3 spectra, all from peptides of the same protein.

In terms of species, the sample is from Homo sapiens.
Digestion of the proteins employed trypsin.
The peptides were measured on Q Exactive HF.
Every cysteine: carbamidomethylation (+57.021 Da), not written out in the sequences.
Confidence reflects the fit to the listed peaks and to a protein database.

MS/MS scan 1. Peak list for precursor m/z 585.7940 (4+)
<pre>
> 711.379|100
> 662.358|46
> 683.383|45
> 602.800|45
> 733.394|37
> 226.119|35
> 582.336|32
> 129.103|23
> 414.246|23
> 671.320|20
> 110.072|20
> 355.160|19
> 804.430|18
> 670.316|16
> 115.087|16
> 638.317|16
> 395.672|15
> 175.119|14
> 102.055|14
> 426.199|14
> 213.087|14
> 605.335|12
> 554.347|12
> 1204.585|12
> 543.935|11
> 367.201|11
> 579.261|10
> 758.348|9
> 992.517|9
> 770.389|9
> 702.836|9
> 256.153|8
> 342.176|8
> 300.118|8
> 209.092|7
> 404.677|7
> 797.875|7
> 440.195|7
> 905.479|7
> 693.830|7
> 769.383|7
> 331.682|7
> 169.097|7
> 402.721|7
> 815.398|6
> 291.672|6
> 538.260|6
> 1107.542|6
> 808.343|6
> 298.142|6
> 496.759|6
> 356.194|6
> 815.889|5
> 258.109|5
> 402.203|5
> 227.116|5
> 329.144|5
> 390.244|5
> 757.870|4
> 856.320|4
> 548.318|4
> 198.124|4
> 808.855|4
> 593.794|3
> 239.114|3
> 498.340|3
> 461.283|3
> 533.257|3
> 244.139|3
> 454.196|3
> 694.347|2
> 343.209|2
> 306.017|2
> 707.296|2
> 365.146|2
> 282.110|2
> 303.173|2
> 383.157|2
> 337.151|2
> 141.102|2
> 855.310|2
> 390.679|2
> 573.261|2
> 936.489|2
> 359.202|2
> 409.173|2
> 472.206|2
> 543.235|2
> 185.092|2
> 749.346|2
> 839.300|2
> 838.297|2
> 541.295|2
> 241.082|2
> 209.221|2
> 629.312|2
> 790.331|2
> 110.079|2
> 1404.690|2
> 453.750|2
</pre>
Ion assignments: imm E at 102.06 | internal AP-CO at 141.10 | internal AP at 169.10 | y1 at 175.12 | internal PD-CO at 185.09 | internal PQ-CO at 198.12 | internal PD at 213.09 | internal PQ at 226.12 | b2-NH3 at 227.12 | b2 at 244.14 | b5^2 at 256.15 | internal QE at 258.11 | internal PDS-H2O at 282.11 | b6^2 at 291.67 | internal PAE at 298.14 | internal PDS at 300.12 | y6^2 at 303.17 | internal QEA at 329.14 | y7^2 at 331.68 | internal EPQ-H2O at 337.15 | b3 at 343.21 | internal EPQ at 355.16 | b7^2 at 356.19 | y8^2 at 367.20 | y3 at 390.24 | y13^3 at 402.20 | y9^2 at 402.72 | b4 at 414.25 | internal AEPQ at 426.20 | y4 at 461.28 | internal PDSTA at 472.21 | y11^2 at 496.76 | y17^3 at 543.94 | y5 at 548.32 | b6 at 582.34 | y13-H2O^2 at 593.79 | y13^2 at 602.80 | y6 at 605.34 | y14-H2O^2 at 629.31 | y14^2 at 638.32 | y7 at 662.36 | a7 at 683.38 | y15-H2O^2 at 693.83 | b7-NH3 at 694.35 | y15^2 at 702.84 | b7 at 711.38 | y8 at 733.39 | y16-H2O^2 at 757.87 | y16-NH3^2 at 758.35 | y9 at 804.43 | y17^2 at 815.40 | y10 at 905.48 | b9 at 936.49 | y11 at 992.52 | y12 at 1107.54 | y13 at 1204.59
Best match: SRVAPAEPQEAPDSTAAGGSASKR
P(correct): 0.99
Other possibilities: none

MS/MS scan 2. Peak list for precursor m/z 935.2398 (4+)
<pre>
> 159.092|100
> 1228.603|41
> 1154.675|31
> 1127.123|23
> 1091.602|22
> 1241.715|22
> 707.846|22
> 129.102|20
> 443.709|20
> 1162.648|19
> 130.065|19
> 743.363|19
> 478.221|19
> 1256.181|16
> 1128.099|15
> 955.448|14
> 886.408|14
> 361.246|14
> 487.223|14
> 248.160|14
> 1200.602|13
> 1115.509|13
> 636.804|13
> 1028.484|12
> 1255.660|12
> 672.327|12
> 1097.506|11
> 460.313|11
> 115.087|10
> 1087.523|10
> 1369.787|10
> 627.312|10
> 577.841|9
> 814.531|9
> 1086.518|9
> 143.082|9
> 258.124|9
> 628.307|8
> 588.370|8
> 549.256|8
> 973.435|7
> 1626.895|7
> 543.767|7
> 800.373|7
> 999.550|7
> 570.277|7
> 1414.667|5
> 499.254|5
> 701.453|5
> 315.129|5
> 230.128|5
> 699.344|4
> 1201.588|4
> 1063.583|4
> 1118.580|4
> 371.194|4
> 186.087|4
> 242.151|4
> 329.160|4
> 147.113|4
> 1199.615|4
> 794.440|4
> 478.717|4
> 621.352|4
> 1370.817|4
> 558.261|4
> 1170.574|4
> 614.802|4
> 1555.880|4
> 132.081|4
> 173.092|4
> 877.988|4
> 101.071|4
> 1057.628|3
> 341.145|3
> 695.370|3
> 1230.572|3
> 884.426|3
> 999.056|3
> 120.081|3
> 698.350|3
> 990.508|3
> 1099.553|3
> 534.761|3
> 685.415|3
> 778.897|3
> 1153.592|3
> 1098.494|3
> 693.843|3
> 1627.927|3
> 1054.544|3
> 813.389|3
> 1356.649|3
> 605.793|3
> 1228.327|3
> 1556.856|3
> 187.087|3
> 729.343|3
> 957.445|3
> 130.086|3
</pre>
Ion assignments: imm Q at 101.07 | a2 at 115.09 | y1-H2O at 129.10 | y1-NH3 at 130.09 | b2 at 143.08 | y1 at 147.11 | imm W at 159.09 | internal GQ at 186.09 | internal WA-CO at 230.13 | internal LQ at 242.15 | y2 at 248.16 | internal WA at 258.12 | internal GQE at 315.13 | internal WAA at 329.16 | internal APGD at 341.15 | y3 at 361.25 | internal QEL at 371.19 | y4 at 460.31 | internal QELQ at 499.25 | b11-H2O^2 at 549.26 | b11^2 at 558.26 | y11^2 at 577.84 | y5 at 588.37 | b12-H2O^2 at 605.79 | b12^2 at 614.80 | y12^2 at 621.35 | y13^2 at 685.42 | y6 at 701.45 | b13^2 at 707.85 | b14^2 at 743.36 | b8 at 800.37 | y7 at 814.53 | y16^2 at 877.99 | y18^2 at 999.06 | y18^2 13C at 999.55 | b10 at 1028.48 | y10 at 1057.63 | a11 at 1087.52 | y20^2 at 1091.60 | b11-H2O at 1097.51 | b11-NH3 at 1098.49 | b11 at 1115.51 | y21^2 at 1127.12 | y11 at 1154.68 | y22^2 at 1162.65 | a12 at 1200.60 | b12 at 1228.60 | y12 at 1241.72 | y23^2 at 1255.66 | y13 at 1369.79 | b13 at 1414.67 | y14 at 1555.88 | y15 at 1626.90
Best match: AAPGDRTMLDSLWAAGQELQAWKSPGADLLQVLTK
P(correct): 0.99
Other possibilities: none

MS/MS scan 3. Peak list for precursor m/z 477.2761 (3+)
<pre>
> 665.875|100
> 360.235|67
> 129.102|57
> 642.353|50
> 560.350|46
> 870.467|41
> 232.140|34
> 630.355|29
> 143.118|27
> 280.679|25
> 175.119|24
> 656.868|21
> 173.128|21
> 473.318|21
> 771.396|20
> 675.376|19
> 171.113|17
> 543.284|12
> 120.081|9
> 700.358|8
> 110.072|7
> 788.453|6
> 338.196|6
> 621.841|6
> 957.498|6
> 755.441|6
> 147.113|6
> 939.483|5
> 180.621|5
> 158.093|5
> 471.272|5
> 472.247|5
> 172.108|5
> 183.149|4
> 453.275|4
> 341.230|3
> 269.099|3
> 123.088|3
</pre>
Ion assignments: a2 at 143.12 | y1-NH3 at 158.09 | b2 at 171.11 | y3-NH3^2 at 172.11 | y1 at 175.12 | y3^2 at 180.62 | y2 at 232.14 | y5^2 at 280.68 | y6^2 at 338.20 | internal ALR at 341.23 | y3 at 360.24 | parent-H2O^3 at 471.27 | internal LRSD at 472.25 | y4 at 473.32 | y5 at 560.35 | y11-NH3^2 at 621.84 | y11^2 at 630.36 | b6 at 642.35 | y12-H2O^2 at 656.87 | y12^2 at 665.88 | y6 at 675.38 | b7 at 755.44 | b8 at 870.47 | b9-H2O at 939.48 | b9 at 957.50
Best match: VALRSDLDSLKGR
P(correct): 0.99
Other possibilities: none

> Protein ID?
Triokinase/FMN cyclase (TKFC, Q3LXA3).

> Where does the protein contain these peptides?
VALRSDLDSLKGR (36-48), SRVAPAEPQEAPDSTAAGGSASKR (350-373), AAPGDRTMLDSLWAAGQELQAWKSPGADLLQVLTK (488-522).

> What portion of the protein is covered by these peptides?
Residues covered: 72; residues in the protein: 575; coverage: 13%.